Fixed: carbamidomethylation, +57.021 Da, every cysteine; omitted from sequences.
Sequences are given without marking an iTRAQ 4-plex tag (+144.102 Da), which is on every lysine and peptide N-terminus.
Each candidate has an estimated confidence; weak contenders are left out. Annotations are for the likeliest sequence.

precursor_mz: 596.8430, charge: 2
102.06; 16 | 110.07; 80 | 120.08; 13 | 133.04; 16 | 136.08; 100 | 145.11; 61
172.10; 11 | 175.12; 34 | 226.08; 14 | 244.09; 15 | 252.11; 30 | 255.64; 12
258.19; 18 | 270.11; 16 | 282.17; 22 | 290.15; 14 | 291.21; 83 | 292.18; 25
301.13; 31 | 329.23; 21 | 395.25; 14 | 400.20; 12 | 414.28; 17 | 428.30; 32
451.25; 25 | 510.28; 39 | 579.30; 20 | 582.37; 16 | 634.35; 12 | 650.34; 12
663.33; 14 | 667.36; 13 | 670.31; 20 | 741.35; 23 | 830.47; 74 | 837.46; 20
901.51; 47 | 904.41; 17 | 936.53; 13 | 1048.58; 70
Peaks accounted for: whole tag at 145.11 | y9 at 901.51 | y1 at 175.12 | b1 at 292.18 | imm(F) at 120.08 | y6 at 634.35
What it could be:
* FAPVLSATSR | 0.80
* something unlisted | 0.20
Observed mass: 1191.671 Da

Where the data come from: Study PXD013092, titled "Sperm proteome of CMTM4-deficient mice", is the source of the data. The sample was sourced from Mus musculus. Recorded for this sample: material: sperm; itraq mix: Cmtm4 knockout and wild type. Enzyme: trypsin. The measurements were made on Q Exactive.